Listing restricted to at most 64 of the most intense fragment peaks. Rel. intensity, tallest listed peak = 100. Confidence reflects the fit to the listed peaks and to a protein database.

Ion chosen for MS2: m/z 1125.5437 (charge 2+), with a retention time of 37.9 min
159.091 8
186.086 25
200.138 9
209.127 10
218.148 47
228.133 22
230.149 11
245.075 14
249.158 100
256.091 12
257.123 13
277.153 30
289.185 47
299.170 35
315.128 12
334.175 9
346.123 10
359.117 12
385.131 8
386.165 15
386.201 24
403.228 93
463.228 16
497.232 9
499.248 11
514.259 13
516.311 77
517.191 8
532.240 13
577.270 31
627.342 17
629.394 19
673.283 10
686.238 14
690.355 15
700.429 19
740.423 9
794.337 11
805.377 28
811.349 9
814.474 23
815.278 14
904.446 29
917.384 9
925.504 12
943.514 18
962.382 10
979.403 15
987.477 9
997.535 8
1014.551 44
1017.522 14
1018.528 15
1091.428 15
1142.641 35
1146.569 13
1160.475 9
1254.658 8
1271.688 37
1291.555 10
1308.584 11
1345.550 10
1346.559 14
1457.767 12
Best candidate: YIGTDENWEKAENAIINAAK
How sure: 99%
Mass error: -10.5 ppm
Bonds covered: 14 of 19
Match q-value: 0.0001
Protein: Threonine--tRNA ligase (thrS, A5FP01)
Protein positions: 432-451
Protein's organism: Flavobacterium johnsoniae
Residues the ladder does not order: Y1-I2, T4-N7, A19-K20
Peaks accounted for: {"159.091": "imm W", "186.086": "int(NA)", "200.138": "y2-H2O", "218.148": "y2", "228.133": "int(IN)", "245.075": "int(DE)", "249.158": "a2", "257.123": "int(NAA)", "277.153": "b2", "289.185": "y3", "299.170": "int(NAI)", "315.128": "int(AEN)", "334.175": "b3", "346.123": "int(TDE)", "359.117": "int(DEN)", "386.165": "int(AENA)", "386.201": "y4-NH3", "403.228": "y4", "516.311": "y5", "532.240": "b5-H2O", "627.342": "y12-H2O(2+)", "629.394": "y6", "700.429": "y7", "811.349": "b14(2+)", "814.474": "y8", "925.504": "y9-H2O", "943.514": "y9", "962.382": "b8-NH3", "979.403": "b8", "987.477": "y18(2+)", "997.535": "y10-NH3", "1014.551": "y10", "1091.428": "b9-NH3", "1142.641": "y11", "1254.658": "y12-NH3", "1271.688": "y12", "1457.767": "y13"}

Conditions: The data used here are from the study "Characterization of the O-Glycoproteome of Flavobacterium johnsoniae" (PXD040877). Species: Flavobacterium johnsoniae UW101. Sample details: strain: UW101; material: soluble fraction; extract: SDS-PAGE gel bands, trypsin digest. Digestion of the proteins employed trypsin. Instrument | Orbitrap Fusion Lumos.